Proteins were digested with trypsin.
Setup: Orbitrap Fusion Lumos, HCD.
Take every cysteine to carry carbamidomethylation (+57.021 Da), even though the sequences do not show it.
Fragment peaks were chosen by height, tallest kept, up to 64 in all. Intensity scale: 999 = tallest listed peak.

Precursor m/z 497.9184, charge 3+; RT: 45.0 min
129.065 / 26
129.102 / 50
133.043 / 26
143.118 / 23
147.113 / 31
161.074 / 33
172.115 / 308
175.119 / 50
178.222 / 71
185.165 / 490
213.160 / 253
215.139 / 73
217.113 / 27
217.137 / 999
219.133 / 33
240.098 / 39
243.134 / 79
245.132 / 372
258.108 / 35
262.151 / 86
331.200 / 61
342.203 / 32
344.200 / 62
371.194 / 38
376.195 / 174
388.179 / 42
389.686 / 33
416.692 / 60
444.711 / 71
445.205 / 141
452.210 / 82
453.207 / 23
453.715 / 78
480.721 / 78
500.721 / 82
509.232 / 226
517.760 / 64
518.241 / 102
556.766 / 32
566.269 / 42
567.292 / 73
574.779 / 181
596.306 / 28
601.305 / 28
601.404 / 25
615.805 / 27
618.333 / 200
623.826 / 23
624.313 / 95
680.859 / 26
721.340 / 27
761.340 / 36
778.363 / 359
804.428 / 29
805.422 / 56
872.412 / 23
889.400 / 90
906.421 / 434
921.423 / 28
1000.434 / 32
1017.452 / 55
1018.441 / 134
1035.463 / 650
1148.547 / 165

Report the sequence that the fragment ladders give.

The precursor, m/z 497.9184 with charge state 3+, has neutral mass 1490.733 Da.

Start at 19.018 (water plus a proton) and follow the y series from the C-terminus:
y1 175.119: +156.101 = R
y2 262.151: +87.032 = S
y3 376.195: +114.044 = N
y? 618.333: +242.138 = a gap (could be E + L/I, or K + N, in either order)
y? 778.363: +160.030 = C(+57.02)
y? 906.421: +128.058 = Q
y? 1035.463: +129.042 = E
y? 1148.547: +113.084 = L/I
Spacing between the final y ion and MH+: 343.19 = residues not identified by this step

b ions in order from the N-terminus, measured from a proton (1.007):
b2 245.132: +244.125 = a gap (could be F + P, or L/I + M, in either order)
b3 344.200: +99.068 = V

These singly charged ions give only part of the sequence: [244.125 Da]VLEQC[242.138 Da]NSR. L = Leu or Ile.

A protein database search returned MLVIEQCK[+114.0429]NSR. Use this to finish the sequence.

244.125 Da is ML, whose residues add up to 244.125.
242.138 Da is K[+114.0429], whose residues add up to 242.138.
Total: 1490.733 Da calculated, 1490.733 Da from the precursor.

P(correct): 99%
Peak assignments:
immonium C(cam) 133.043
y1 175.119
int LV-CO 185.165
int LV 213.160
int IE-CO 215.139
a2 217.137
int EQ-H2O 240.098
int IE 243.134
b2 245.132
int EQ 258.108
y2 262.151
int VIE 342.203
b3 344.200
int IEQ 371.194
y3 376.195
y5^2 389.686
y6-H2O^2 444.711
y6-NH3^2 445.205
y6^2 453.715
y7-H2O^2 509.232
y7^2 518.241
y8-NH3^2 566.269
y8^2 574.779
y4-NH3 601.305
b9^2 615.805
y4 618.333
y9^2 624.313
y10^2 680.859
y5-NH3 761.340
y5 778.363
y6-NH3 889.400
y6 906.421
y7-H2O 1017.452
y7-NH3 1018.441
y7 1035.463
y8 1148.547